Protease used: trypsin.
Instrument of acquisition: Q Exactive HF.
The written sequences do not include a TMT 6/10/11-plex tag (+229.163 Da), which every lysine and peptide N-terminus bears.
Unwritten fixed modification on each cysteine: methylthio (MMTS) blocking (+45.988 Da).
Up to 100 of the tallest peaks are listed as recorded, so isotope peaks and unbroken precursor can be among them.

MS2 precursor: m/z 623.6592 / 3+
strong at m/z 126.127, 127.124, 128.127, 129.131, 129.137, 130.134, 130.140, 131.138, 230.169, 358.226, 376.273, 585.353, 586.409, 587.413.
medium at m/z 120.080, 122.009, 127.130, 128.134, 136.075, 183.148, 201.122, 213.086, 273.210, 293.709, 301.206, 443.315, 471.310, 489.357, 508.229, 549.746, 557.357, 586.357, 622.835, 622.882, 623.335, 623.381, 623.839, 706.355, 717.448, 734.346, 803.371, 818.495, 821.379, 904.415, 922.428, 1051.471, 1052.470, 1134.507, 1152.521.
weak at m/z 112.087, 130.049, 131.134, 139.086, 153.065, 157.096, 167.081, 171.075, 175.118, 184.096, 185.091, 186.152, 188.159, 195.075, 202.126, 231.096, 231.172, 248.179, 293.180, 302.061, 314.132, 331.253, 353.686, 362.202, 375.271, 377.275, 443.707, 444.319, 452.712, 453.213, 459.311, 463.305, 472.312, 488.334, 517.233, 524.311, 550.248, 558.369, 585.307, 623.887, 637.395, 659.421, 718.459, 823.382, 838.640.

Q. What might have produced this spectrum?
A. AGLNCSTETMPIK, almost certain, 99%

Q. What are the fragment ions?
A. 126.127 reporter ion; 127.124 reporter ion; 127.130 reporter ion; 128.127 reporter ion; 128.134 reporter ion; 129.131 reporter ion; 129.137 reporter ion; 130.134 reporter ion; 130.140 reporter ion; 131.134 reporter ion; 131.138 reporter ion; 213.086 int(TE-H2O); 230.169 intact tag; 231.096 int(TE); 231.172 intact tag M+1; 273.210 a1+; 293.709 y3++; 301.206 b1+; 358.226 b2+; 376.273 y1+; 377.275 y1+ M+1; 443.315 a3+; 444.319 a3+ M+1; 471.310 b3+; 472.312 b3+ M+1; 489.357 y2+; 557.357 a4+; 585.353 b4+; 586.357 b4+ M+1; 586.409 y3+; 587.413 y3+ M+1; 706.355 a5+; 717.448 y4+; 734.346 b5+; 803.371 b6-H2O+; 818.495 y5+; 821.379 b6+; 904.415 b7-H2O+; 922.428 b7+; 1051.471 b8+; 1052.470 b8+ M+1; 1134.507 b9-H2O+; 1152.521 b9+